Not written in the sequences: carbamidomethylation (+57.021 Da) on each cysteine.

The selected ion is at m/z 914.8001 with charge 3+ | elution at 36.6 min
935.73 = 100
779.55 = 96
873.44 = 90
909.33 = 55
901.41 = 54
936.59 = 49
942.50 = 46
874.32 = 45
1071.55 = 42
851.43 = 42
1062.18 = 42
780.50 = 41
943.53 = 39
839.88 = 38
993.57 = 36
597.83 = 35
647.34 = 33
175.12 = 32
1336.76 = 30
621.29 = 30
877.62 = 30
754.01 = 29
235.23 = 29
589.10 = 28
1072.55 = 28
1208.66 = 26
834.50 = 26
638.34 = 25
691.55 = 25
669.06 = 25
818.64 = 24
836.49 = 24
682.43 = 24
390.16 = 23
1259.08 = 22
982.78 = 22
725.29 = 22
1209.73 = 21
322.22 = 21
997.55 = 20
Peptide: LLAGEHHDPHSVLGAHEYPGHTVIR - 0.99
Modifications: none | Source protein: 1,4-alpha-glucan branching enzyme GlgB (glgB, A0R1Y4) | Organism: Mycolicibacterium smegmatis | Precursor neutral mass: 2741.378 Da
What each peak is:
y1	175.12
y6	682.43
y7	779.55
y7(2+)	390.16
y8	942.50
y9	1071.55
y10	1208.66
y12	1336.76
y12(2+)	669.06
y13(2+)	725.29
y15(2+)	818.64
y17(2+)	935.73
y20(3+)	754.01
y23(2+)	1259.08
b6	621.29
b8	873.44
b11(2+)	597.83
b12(2+)	647.34
b16(2+)	836.49
b17(2+)	901.41
b18(2+)	982.78
b12-H2O(2+)	638.34
y7 13C	780.50
b8 13C	874.32
y9 13C	1072.55
y10 13C	1209.73

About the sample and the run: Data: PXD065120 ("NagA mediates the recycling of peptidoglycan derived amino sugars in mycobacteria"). The sample material stems from Mycolicibacterium smegmatis. Sample details: material: whole cells; medium: Middlebrook 7H9; time: mid-exponential phase (OD600 0.8); genotype: wild type. Proteins were cut into peptides with trypsin. The instrument used was Orbitrap Fusion. MS2 resolution: low (0.5 m/z tolerance).